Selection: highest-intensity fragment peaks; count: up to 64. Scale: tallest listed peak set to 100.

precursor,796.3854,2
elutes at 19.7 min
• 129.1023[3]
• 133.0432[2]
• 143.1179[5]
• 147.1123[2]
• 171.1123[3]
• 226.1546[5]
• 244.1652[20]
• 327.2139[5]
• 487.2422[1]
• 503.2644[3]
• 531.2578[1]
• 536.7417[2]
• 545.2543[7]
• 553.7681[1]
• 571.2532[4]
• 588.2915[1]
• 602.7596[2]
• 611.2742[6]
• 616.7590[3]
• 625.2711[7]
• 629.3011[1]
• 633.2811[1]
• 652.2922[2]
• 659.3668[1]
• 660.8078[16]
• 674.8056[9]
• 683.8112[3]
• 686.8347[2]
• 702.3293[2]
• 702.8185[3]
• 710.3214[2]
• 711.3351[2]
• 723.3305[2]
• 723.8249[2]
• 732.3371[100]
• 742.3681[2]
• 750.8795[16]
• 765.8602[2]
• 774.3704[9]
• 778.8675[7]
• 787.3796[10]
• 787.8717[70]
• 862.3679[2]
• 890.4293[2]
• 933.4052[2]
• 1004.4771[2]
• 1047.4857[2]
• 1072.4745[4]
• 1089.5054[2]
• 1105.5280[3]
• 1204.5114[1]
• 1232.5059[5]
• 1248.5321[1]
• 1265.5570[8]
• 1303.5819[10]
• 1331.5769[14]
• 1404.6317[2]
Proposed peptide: AVRC(cam)TNC(cam)ARC(cam)VPK, 0.99
PTMs: carbamidomethylation on C4, carbamidomethylation on C7 and carbamidomethylation on C10
Bonds covered: 11 of 12
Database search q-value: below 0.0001
Protein: 40S ribosomal protein S26 (LOC113503792, A0A7E5WLS0)
Residues: 55-67
Marked peaks:
• 129.1023[3] "y1-H2O"
• 133.0432[2] "immonium C(cam)"
• 143.1179[5] "a2"
• 147.1123[2] "y1"
• 171.1123[3] "b2"
• 226.1546[5] "y2-H2O"
• 244.1652[20] "y2"
• 327.2139[5] "b3"
• 487.2422[1] "b4"
• 503.2644[3] "y4"
• 531.2578[1] "unassigned"
• 536.7417[2] "b9-NH3^2+"
• 545.2543[7] "b9^2+"
• 553.7681[1] "unassigned"
• 571.2532[4] "unassigned"
• 588.2915[1] "b5"
• 602.7596[2] "unassigned"
• 611.2742[6] "unassigned"
• 616.7590[3] "b10-NH3^2+"
• 625.2711[7] "b10^2+"
• 629.3011[1] "unassigned"
• 633.2811[1] "y10^2+"
• 652.2922[2] "unassigned"
• 659.3668[1] "y5"
• 660.8078[16] "unassigned"
• 674.8056[9] "b11^2+"
• 683.8112[3] "unassigned"
• 686.8347[2] "unassigned"
• 702.3293[2] "b6"
• 702.8185[3] "y11-NH3^2+"
• 710.3214[2] "unassigned"
• 711.3351[2] "y11^2+"
• 723.3305[2] "b12^2+"
• 723.8249[2] "unassigned"
• 732.3371[100] "unassigned"
• 742.3681[2] "unassigned"
• 750.8795[16] "unassigned"
• 765.8602[2] "unassigned"
• 774.3704[9] "unassigned"
• 778.8675[7] "unassigned"
• 787.3796[10] "precursor-H2O^2+"
• 787.8717[70] "precursor-NH3^2+"
• 862.3679[2] "b7"
• 890.4293[2] "y7"
• 933.4052[2] "b8"
• 1004.4771[2] "y8"
• 1047.4857[2] "unassigned"
• 1072.4745[4] "b9-NH3"
• 1089.5054[2] "b9"
• 1105.5280[3] "y9"
• 1204.5114[1] "unassigned"
• 1232.5059[5] "b10-NH3"
• 1248.5321[1] "y10-NH3"
• 1265.5570[8] "y10"
• 1303.5819[10] "unassigned"
• 1331.5769[14] "b11-NH3"
• 1404.6317[2] "y11-NH3"

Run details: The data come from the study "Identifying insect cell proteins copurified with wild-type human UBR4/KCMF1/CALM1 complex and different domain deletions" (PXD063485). Organism: Trichoplusia ni. Proteolytic enzyme: trypsin. Acquisition: HCD on Orbitrap Exploris 480.